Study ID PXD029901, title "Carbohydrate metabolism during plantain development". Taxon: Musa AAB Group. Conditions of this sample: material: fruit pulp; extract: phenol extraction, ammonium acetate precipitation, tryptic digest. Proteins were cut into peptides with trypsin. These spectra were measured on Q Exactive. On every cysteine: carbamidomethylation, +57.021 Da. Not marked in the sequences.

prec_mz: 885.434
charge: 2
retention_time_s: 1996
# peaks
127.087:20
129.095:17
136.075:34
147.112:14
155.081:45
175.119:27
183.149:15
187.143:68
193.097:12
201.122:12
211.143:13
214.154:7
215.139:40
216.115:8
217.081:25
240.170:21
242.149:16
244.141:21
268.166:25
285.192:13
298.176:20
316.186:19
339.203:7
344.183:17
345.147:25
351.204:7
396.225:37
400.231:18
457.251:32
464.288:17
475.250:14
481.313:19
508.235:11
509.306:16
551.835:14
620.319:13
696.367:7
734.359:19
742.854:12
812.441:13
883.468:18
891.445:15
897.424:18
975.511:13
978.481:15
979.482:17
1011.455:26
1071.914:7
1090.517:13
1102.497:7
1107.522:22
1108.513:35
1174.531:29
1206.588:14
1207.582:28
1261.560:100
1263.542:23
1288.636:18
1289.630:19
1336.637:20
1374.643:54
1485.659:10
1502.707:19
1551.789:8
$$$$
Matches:
#1 GPIQISYNYNYGPAGR 0.99
Modifications: none
Elemental formula: C80H116N22O24
Calculated mass: 1768.8533 Da
Intensity explained: 49%
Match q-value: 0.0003
Protein: chitinase (GSMUA_190560.1, A0A804IH59)
Neutral mass: 1768.853 Da
Fragment annotation: 127.087 (a2), 136.075 (imm Y), 155.081 (b2), 175.119 (y1), 183.149 (internal PI-CO), 201.122 (internal IS), 211.143 (internal PI), 214.154 (internal IQ-CO), 240.170 (a3), 242.149 (internal IQ), 268.166 (b3), 339.203 (internal PIQ), 396.225 (b4), 400.231 (y4), 457.251 (y5), 481.313 (a5), 509.306 (b5), 620.319 (y6), 734.359 (y7), 742.854 (y13-H2O++), 897.424 (y8), 1011.455 (y9), 1174.531 (y10), 1261.560 (y11), 1374.643 (y12), 1502.707 (y13)